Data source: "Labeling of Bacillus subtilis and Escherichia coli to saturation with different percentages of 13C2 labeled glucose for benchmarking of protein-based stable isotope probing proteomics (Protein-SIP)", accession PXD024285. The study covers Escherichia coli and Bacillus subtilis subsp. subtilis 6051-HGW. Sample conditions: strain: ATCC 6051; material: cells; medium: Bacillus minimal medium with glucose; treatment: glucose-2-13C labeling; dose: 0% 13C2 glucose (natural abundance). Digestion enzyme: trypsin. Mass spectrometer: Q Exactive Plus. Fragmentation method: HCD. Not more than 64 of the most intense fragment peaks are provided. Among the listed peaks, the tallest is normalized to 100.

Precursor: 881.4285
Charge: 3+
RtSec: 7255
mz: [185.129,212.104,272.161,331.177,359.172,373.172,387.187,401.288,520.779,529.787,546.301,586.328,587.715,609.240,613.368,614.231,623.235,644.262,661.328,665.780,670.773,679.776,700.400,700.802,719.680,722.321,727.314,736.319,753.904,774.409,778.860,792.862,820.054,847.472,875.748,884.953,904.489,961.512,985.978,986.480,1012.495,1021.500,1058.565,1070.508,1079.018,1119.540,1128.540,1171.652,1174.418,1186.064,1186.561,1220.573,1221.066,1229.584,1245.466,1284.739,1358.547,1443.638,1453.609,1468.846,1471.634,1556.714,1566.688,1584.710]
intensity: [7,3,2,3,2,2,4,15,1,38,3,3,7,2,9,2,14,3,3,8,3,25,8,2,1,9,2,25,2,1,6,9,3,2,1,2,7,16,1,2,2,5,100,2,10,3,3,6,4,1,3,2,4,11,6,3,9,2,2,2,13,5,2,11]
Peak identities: 185.129 (b2), 212.104 (PGG internal), 272.161 (b3), 359.172 (PGGF internal), 373.172 (VDAS internal), 387.187 (b4), 401.288 (y3), 520.779 (y10-H2O^2), 529.787 (y10^2), 586.328 (y11^2), 613.368 (y5), 700.400 (y6), 820.054 (y23^3), 847.472 (y7), 875.748 (prec-NH3^3), 904.489 (y8), 961.512 (y9), 985.978 (y18^2), 986.480 (y18^2 isotope), 1012.495 (y19-H2O^2), 1021.500 (y19^2), 1058.565 (y10), 1070.508 (y20-NH3^2), 1079.018 (y20^2), 1119.540 (y21-H2O^2), 1128.540 (y21^2), 1171.652 (y11), 1174.418 (b11), 1186.064 (y22^2), 1186.561 (y22^2 isotope), 1220.573 (y23-H2O^2), 1221.066 (y23-NH3^2), 1229.584 (y23^2), 1245.466 (b12), 1284.739 (y12), 1358.547 (b13), 1443.638 (a14), 1453.609 (b14-H2O), 1468.846 (y14), 1471.634 (b14), 1584.710 (b15)
Hits: {"AISDVDASDFDALLIPGGFSPDLLR with a potassium ion in place of a proton (+37.956 Da) (unlocalised)": "fairly confident, 90%"}
Taxon: Bacillus subtilis